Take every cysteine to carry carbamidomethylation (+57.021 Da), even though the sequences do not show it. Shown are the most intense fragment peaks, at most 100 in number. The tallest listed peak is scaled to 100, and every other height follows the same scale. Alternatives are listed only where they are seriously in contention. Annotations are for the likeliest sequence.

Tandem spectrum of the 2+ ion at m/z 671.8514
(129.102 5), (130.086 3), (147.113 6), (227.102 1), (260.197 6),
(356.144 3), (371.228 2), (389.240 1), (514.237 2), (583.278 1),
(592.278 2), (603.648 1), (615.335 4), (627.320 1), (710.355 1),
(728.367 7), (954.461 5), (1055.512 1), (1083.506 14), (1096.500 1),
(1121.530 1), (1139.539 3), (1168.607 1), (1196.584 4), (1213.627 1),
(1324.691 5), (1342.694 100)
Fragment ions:
y1 +K 147.113
y2 +L 260.197
y3 +E 389.240
y5 +PE 615.335
b5 514.237
b6 +L 627.320
b7 +T 728.367
b9 +PE 954.461
b10 +E 1083.506
b11 +L 1196.584
y1-H2O 129.102
y1-NH3 130.086
y3-H2O 371.228
b7-H2O 710.355
a10 1055.512
p 1342.694
internal-PEE 356.144
Match: ANRGDLTPEELK (99%)
Modifications: none
Chemical formula: C56H95N17O21
Bonds covered: 6 of 11
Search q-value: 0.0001
Measured neutral mass: 1341.688 Da
Stretches of unproven order: A1-D5, P8-E9

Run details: The sample was taken from Arabidopsis thaliana. Recorded for this sample: strain: Col-0; material: root; treatment: biotin 150 µM, 1 h; extract: streptavidin pull-down of biotinylated proteins. The proteins underwent trypsin digestion. The mass spectrometer used for acquisition was Q Exactive HF. Multiply charged fragments may be listed at their singly charged m/z, since the data were charge-deconvoluted.